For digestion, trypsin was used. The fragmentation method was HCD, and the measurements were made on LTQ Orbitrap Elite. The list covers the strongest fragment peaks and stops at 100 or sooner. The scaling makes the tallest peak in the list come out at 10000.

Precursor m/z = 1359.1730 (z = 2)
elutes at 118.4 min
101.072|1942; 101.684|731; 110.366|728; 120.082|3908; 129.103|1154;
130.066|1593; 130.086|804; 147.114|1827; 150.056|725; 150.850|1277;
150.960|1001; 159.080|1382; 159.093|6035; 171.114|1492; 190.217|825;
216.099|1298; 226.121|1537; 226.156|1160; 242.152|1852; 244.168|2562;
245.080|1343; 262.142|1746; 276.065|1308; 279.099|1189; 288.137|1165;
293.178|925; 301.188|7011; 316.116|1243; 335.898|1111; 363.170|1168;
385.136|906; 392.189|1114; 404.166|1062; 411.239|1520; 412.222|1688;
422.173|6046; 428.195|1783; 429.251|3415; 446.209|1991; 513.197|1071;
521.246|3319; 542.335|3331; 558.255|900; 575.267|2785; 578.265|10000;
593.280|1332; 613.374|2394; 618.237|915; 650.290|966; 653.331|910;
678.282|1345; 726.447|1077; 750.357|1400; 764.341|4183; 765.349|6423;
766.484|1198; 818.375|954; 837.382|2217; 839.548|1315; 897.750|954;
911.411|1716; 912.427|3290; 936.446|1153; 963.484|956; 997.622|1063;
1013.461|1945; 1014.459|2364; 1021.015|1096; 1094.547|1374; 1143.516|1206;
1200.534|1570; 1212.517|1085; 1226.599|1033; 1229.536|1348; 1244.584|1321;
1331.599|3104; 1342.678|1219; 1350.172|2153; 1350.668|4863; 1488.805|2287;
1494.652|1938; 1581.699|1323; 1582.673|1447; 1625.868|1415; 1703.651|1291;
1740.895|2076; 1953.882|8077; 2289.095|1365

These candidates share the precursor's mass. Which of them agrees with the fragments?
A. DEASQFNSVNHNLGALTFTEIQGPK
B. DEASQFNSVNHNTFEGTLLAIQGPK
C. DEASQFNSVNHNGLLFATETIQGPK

B.

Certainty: firm
Peak assignments:
101.072 → Q immonium
120.082 → F immonium
129.103 → y1-H2O
130.086 → y1-NH3
147.114 → y1
226.156 → y2-H2O
244.168 → y2
245.080 → b2
301.188 → y3
316.116 → b3
363.170 → internal SQF
385.136 → b4-H2O
411.239 → y4-H2O
412.222 → y4-NH3
429.251 → y4
513.197 → b5-H2O
542.335 → y5
613.374 → y6
678.282 → b6
726.447 → y7
839.548 → y8
997.622 → y10
1212.517 → b11-NH3
1229.536 → b11
1350.172 → precursor-H2O^2
1350.668 → precursor-NH3^2
1488.805 → y14
1625.868 → y15
2289.095 → b21